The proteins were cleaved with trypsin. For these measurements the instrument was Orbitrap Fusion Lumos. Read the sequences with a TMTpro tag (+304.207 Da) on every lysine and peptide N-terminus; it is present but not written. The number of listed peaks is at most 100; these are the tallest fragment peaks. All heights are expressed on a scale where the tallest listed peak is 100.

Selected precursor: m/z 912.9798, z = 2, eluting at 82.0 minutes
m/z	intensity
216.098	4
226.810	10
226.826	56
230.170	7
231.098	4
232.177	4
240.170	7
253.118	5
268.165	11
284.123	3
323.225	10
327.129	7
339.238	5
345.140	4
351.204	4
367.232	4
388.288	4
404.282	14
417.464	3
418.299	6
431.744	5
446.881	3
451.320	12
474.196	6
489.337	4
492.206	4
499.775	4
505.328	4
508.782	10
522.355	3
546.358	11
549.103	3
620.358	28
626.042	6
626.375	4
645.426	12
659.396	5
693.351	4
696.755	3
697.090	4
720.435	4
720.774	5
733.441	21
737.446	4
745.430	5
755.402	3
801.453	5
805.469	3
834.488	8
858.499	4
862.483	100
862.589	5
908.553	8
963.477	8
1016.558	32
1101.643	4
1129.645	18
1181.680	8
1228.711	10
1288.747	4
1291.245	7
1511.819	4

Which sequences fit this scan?
#1 VTDIEPGLVGGTEFS - 0.99

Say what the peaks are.
216.098 is int GGT; 231.098 is int TE; 253.118 is y2; 268.165 is int PGL; 284.123 is int EPG; 345.140 is int GGTE; 367.232 is int PGLV; 404.282 is b1; 505.328 is b2; 620.358 is b3; 733.441 is b4; 834.488 is a5; 862.483 is b5; 963.477 is y10; 1016.558 is b7; 1101.643 is a8; 1129.645 is b8; 1228.711 is b9

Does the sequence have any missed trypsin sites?
No, none.

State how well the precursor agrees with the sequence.
With a calculated m/z of 912.9812, the error comes to -1.5 ppm.